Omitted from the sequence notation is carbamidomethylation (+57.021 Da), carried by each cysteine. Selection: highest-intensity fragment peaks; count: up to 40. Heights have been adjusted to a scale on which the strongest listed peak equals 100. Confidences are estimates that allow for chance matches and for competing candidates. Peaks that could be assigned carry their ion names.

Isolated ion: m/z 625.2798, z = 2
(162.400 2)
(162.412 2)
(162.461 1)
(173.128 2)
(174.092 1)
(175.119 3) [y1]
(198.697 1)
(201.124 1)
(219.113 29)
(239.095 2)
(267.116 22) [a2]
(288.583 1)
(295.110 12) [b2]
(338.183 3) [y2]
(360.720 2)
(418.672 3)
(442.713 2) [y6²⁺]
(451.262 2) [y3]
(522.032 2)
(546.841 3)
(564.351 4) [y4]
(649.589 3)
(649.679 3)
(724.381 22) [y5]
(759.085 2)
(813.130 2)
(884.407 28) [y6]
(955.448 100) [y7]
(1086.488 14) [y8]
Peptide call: YMACCLLYR
Match probability: 0.99
Modified residues: only the fixed ones; Formula: C54H84N14O14S3; Calculated mass: 1248.5454 Da; Error: -0.2 ppm; Matched intensity: 77%; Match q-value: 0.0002; Observed mass: 1248.545 Da

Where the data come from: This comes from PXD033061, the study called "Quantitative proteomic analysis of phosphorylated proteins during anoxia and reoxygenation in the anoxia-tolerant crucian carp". The specimen is from Carassius carassius. Brain tissue lysed, acetone-precipitated, reduced, alkylated and trypsin-digested; phosphopeptides enriched on TiO2; nano-LC C18 50 cm, 180 min gradient; Q Exactive data-dependent top-10 HCD, label-free quantitation. Enzyme: trypsin. Measured on Q Exactive.